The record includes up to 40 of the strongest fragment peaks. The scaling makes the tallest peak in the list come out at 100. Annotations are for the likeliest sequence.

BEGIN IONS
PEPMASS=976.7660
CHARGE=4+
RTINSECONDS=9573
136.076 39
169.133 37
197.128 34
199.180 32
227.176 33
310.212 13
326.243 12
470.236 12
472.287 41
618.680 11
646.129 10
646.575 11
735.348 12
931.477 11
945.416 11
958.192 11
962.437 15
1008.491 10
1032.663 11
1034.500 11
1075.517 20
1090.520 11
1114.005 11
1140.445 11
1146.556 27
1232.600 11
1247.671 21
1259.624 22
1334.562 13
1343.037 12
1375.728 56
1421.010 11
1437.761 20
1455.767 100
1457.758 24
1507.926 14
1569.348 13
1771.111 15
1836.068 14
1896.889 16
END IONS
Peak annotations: imm. Y 136.076; PV-CO internal 169.133; PV internal 197.128; a2 199.180; b2 227.176; IPV internal 310.212; b3 326.243; TDPR internal 470.236; y4 472.287; PRTDHQ internal 735.348; y8-NH3 945.416; y8 962.437; y9 1075.517; y10 1146.556; b11 1247.671; b12 1375.728; y13-H2O 1437.761; y13 1455.767
Proposed sequence: LLVVTDPRTDHQPVTEASYVNIPVIALC[Carbamidomethyl]NTDSPLR [high, 90%]
Chemical formula: C171H279N47O55S | Error: +3.8 ppm | Share of listed intensity explained: 65% | Bond coverage: 9 of 34 | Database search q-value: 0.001 | Protein: Small ribosomal subunit protein uS2 (MGAL_10B014739, A0A8B6EKC0) | Protein positions: 121-155 | Taxon: Mytilus galloprovincialis | Stretches of unproven order: V4-H11, P13-I22, P23-I25, C28-D31, S32-R35

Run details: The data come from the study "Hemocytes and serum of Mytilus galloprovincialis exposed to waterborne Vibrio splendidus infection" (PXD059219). Species: Mytilus galloprovincialis. Recorded for this sample: run type: fraction series; material: hemocytes; tmt mix: 5 control and 5 Vibrio splendidus infected pools; fraction: high pH fraction 5. Proteins were proteolysed with trypsin. Instrument for these spectra: LTQ Orbitrap Elite.